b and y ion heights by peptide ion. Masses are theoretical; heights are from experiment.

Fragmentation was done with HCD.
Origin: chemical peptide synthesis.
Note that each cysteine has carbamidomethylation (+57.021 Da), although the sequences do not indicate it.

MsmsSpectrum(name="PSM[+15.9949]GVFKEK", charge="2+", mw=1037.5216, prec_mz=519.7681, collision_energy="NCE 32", Mz=[147.1128,941.4761,707.4086,185.0921,854.4440,471.2417,551.3188,650.3872,276.1554,404.2504,332.1275,763.3807,892.4233,427.7257,446.7153,389.1489,635.2858], rel=[100,63,48,37,33,29,25,22,20,17,11,11,11,8,8,6,5], annotation=["y1","y8","y6","b2","y7","y8++","y4","y5","y2","y3","b3","b7","b8","y7++","b8++","b4","b6"])

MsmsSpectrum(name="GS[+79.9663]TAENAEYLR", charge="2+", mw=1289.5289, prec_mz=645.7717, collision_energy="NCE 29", Mz=[765.3890,894.4316,651.3461,965.4687,580.3090,451.2664,175.1190,288.2030], rel=[100,89,56,55,53,31,17,17], annotation=["y6","y7","y5","y8","y4","y3","y1","y2"])

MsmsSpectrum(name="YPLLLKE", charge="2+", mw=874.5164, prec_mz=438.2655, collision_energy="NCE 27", Mz=[356.7338,712.4603,615.4076,502.3235,261.1234,276.1554,148.0604,389.2395,487.2915,374.2074,600.3755,728.4705], rel=[100,37,35,18,12,12,11,11,5,4,3,3], annotation=["y6++","y6","y5","y4","b2","y2","y1","y3","b4","b3","b5","b6"])

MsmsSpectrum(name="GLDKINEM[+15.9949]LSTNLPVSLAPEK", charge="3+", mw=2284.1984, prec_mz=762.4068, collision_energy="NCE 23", Mz=[840.4825,723.3689,420.7449,373.2082,666.8268,444.2453,459.2235,644.3614,559.2816,917.4397,1030.5238,1067.6095,1445.7305,953.5666,1168.6572,515.7655,743.4298,770.4043,1255.6892,1332.6464,477.2870,1117.5558,147.1128,171.1128,527.3188,557.3293,641.3617,957.0060,414.2347,584.8323,921.4875,1218.6035], rel=[100,63,36,20,14,10,10,10,9,8,8,8,8,7,7,6,5,5,5,5,3,3,2,2,2,2,2,2,1,1,1,1], annotation=["y8","b13++","y8++","y3","b12++","y4","b8++","y6","b10++","b8","b9","y10","b13","y9","y11","b9++","y7","b7","y12","b12","y9++","b10","y1","b2","b5","y5","b6","b18++","b4","y11++","b17++","b11"])

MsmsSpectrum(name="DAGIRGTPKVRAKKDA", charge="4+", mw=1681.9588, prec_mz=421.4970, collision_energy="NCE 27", Mz=[499.6389,523.3179,493.6353,187.0713,506.8167,480.6317,338.2136,408.2387,442.9370,531.9777,532.3090], rel=[100,16,11,7,7,4,2,2,2,2,2], annotation=["y14+++","y15+++","b14+++","b2","y9++","y13+++","y9+++","b12+++","y12+++","b15+++","y5"])

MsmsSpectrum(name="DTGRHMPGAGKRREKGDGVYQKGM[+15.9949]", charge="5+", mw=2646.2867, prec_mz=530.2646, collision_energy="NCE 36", Mz=[650.6707,567.2634,669.3414,349.6556,284.1353,642.2916,479.2282,636.3186,351.1697,698.3039,223.0747,321.6494,694.3508,617.3115,723.6959,798.3815,166.0532,430.2045,618.3197,217.0819,766.3821,578.9691,398.1819], rel=[100,42,24,19,15,15,12,11,9,8,7,7,7,6,6,6,5,5,5,3,3,2,1], annotation=["y18+++","b5","b19+++","b6++","b5++","y5","y4","b18+++","y3","b6","y2","y5++","y19+++","b17+++","b20+++","y7","y1","b4","y17+++","b2","b21+++","b16+++","b7++"])

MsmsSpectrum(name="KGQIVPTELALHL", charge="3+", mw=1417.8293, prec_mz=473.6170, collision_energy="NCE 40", Mz=[269.1608,427.2664,526.3348,314.1823,382.2449,453.2820,566.3661,132.1019,186.1237,796.4564,695.4086,191.6261,853.4778,893.5091,447.2582,724.4352,263.6710], rel=[100,73,53,26,26,24,14,7,7,7,6,5,4,4,3,3,2], annotation=["y2","b4","b5","b3","y3","y4","y5","y1","b2","y7","y6","y3++","b8","y8","y8++","b7","b5++"])

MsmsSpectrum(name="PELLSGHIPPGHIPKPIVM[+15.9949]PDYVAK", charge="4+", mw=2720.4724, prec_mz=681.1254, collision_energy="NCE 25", Mz=[625.6781,938.0135,847.4672,734.3832,367.6952,424.2372,687.3785,227.1026,618.3302,832.4663,340.1867,674.8723,757.0769,889.4871,574.8046,692.3614,794.7716,875.4805,480.2816,677.3801,1148.6021,147.1128,218.1499,453.2708,472.7636,593.3271,743.9205,839.3968,840.9608], rel=[100,41,32,24,19,19,19,16,16,16,11,11,11,11,8,8,8,8,5,5,5,3,3,3,3,3,3,3,3], annotation=["y17+++","y17++","b8","b7","b7++","b8++","y12++","b2","b12++","y23+++","b3","b13++","y21+++","y16++","y10++","y6","y22+++","y24+++","y4","b19+++","y10","y1","y2","b4","b9++","y16+++","y13++","y7","y15++"])

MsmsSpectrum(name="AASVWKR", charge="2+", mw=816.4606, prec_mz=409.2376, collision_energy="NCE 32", Mz=[675.3937,489.2932,175.1190,143.0815,588.3616,338.2005,373.7190,746.4308,303.2139,230.1135,294.6844], rel=[100,86,46,33,33,29,20,17,15,14,8], annotation=["y5","y3","y1","b2","y4","y5++","y6++","y6","y2","b3","y4++"])

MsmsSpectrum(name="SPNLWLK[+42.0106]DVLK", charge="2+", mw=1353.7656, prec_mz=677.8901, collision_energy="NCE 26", Mz=[943.5612,757.4818,412.2191,634.3741,644.3978,1056.6451,299.1350,1170.6881,598.2984,185.0921,474.2922,711.3824,147.1128,260.1969,359.2653,585.8477,1095.5834,881.4880,996.5149,472.2842,1208.6674,528.8262], rel=[100,59,40,31,29,26,19,19,18,13,11,10,9,7,6,6,6,5,5,4,4,2], annotation=["y7","y6","b4","y10++","y5","y8","b3","y9","b5","b2","y4","b6","y1","y2","y3","y9++","b9","b7","b8","y7++","b10","y8++"])

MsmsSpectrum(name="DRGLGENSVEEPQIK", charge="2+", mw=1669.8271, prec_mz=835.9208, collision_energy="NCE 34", Mz=[1186.5334,485.3082,260.1969,147.1128,1057.4908,928.4483,829.3799,778.4073,1411.6448,529.2491,415.1936,628.3049,742.3478,272.1353,614.3508,442.2408,1043.5367,743.3934,388.2554,464.7278,499.2623,593.7704,1229.6008,1283.5862,706.3260], rel=[100,97,64,52,50,37,26,24,23,16,14,13,12,11,11,9,9,8,7,7,5,5,5,5,4], annotation=["b11","y4","y2","y1","b10","b9","b8","y14++","b13","b10++","b8++","b6","b7","b2","y5","b4","y9","y6","y3","b9++","b5","b11++","y11","b12","b13++"])